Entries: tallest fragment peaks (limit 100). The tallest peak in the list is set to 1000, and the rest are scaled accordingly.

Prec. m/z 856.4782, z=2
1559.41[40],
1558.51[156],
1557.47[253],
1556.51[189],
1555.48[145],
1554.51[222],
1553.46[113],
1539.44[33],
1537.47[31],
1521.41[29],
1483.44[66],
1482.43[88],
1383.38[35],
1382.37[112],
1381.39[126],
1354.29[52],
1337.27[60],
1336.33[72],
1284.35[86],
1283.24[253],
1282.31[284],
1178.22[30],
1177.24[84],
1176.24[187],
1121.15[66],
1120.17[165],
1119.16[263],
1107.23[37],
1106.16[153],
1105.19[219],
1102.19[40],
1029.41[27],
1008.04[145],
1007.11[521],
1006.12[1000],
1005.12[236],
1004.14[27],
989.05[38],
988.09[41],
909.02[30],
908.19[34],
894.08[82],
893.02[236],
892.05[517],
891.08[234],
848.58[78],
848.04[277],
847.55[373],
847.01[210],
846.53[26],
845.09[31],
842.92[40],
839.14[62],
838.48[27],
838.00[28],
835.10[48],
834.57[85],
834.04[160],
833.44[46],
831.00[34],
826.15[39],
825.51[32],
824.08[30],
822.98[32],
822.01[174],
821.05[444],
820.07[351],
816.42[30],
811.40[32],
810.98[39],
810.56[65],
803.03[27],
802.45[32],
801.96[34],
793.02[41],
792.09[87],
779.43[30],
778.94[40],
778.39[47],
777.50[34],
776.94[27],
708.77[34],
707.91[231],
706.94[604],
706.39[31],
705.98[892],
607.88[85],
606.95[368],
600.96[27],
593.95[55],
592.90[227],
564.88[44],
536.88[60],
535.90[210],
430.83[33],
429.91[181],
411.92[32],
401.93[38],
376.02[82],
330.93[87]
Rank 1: [TMT6plex]-TVYNLADVAC[Carbamidomethyl]K[TMT6plex]
Confidence in the match: 99%
Error: +2.2 ppm
Matched intensity: 66%
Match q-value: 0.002
Precursor neutral mass: 1710.942 Da
Assignments: {"y1": 376.02, "y2": 535.90, "y3": 606.95, "y4": 705.98, "y5": 821.05, "y6": 892.05, "y7": 1005.12, "y8": 1119.16, "y9": 1282.31, "y10": 1381.39, "b1": 330.93, "b2": 429.91, "b3": 592.90, "b5": 820.07, "b6": 891.08, "b7": 1006.12, "b8": 1105.19, "b9": 1176.24, "b10": 1336.33, "y8-NH3": 1102.19, "b2-H2O": 411.92, "a2": 401.93, "a3": 564.88, "a5": 792.09, "parent-H2O^2": 847.55, "parent-NH3^2": 848.04, "b2 M+1": 430.83, "y2 M+1": 536.88, "b3 M+1": 593.95, "y3 M+1": 607.88, "y5 M+1": 822.01, "y6 M+1": 893.02, "b7 M+1": 1007.11, "b8 M+1": 1106.16, "y8 M+1": 1120.17, "b9 M+1": 1177.24, "y9 M+1": 1283.24, "b10 M+1": 1337.27, "y10 M+1": 1382.37}

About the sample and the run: Source organism: Homo sapiens. Lens capsule and aqueous humor from cataract surgery patients with exfoliation syndrome or exfoliation glaucoma were compared with cataract controls using TMT proteomics. The aim was to define the composition of exfoliation material and find biomarkers. Conditions of this sample: material: lens capsule; fraction: 29% acetonitrile elution step. Digestion enzyme: trypsin. Instrument and fragmentation method: Orbitrap Fusion, CID. Expect fragment mass errors of up to 0.5 m/z.